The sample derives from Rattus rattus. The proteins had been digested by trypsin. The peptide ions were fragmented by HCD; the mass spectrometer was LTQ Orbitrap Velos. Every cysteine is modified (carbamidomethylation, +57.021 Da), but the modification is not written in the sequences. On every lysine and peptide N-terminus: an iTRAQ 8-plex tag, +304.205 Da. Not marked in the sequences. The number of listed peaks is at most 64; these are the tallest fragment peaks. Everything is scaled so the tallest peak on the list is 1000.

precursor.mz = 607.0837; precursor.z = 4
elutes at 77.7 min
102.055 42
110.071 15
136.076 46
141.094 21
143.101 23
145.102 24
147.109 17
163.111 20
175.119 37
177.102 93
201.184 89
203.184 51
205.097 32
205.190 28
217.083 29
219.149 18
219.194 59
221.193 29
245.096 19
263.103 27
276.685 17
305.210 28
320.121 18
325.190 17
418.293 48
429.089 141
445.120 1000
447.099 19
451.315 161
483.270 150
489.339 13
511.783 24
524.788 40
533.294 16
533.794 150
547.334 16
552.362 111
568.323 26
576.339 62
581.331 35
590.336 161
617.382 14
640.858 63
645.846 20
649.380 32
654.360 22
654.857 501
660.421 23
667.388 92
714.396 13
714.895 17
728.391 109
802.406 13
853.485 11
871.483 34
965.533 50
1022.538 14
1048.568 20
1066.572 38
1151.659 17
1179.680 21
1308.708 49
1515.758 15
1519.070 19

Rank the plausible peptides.
LRFEDTLEFVGFDTK (confidence 0.99)

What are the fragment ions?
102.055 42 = E immonium
110.071 15 = n/a
136.076 46 = n/a
141.094 21 = n/a
143.101 23 = n/a
145.102 24 = n/a
147.109 17 = n/a
163.111 20 = n/a
175.119 37 = n/a
177.102 93 = internal GF-CO
201.184 89 = n/a
203.184 51 = n/a
205.097 32 = internal GF
205.190 28 = n/a
217.083 29 = internal DT
219.149 18 = n/a
219.194 59 = n/a
221.193 29 = n/a
245.096 19 = n/a
263.103 27 = internal FD
276.685 17 = y2²⁺
305.210 28 = tag ion
320.121 18 = internal GFD
325.190 17 = y3-H2O²⁺
418.293 48 = b1
429.089 141 = n/a
445.120 1000 = n/a
447.099 19 = n/a
451.315 161 = y1
483.270 150 = b5²⁺
489.339 13 = n/a
511.783 24 = n/a
524.788 40 = b6-H2O²⁺
533.294 16 = n/a
533.794 150 = b6²⁺
547.334 16 = n/a
552.362 111 = y2
568.323 26 = n/a
576.339 62 = n/a
581.331 35 = b7-H2O²⁺
590.336 161 = b7²⁺
617.382 14 = n/a
640.858 63 = n/a
645.846 20 = b8-H2O²⁺
649.380 32 = y3-H2O
654.360 22 = n/a
654.857 501 = b8²⁺
660.421 23 = n/a
667.388 92 = y3
714.396 13 = n/a
714.895 17 = n/a
728.391 109 = b9²⁺
802.406 13 = n/a
853.485 11 = y5-H2O
871.483 34 = y5
965.533 50 = b5
1022.538 14 = n/a
1048.568 20 = b6-H2O
1066.572 38 = b6
1151.659 17 = a7
1179.680 21 = b7
1308.708 49 = b8
1515.758 15 = n/a
1519.070 19 = n/a

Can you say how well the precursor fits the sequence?
Using the theoretical m/z of 607.0860, one obtains an error of -3.8 ppm.

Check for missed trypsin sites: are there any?
1 altogether: after R2.

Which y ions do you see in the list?
y1, y2, y3 and y5.

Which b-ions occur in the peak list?
b1, b5, b6, b7, b8 and b9.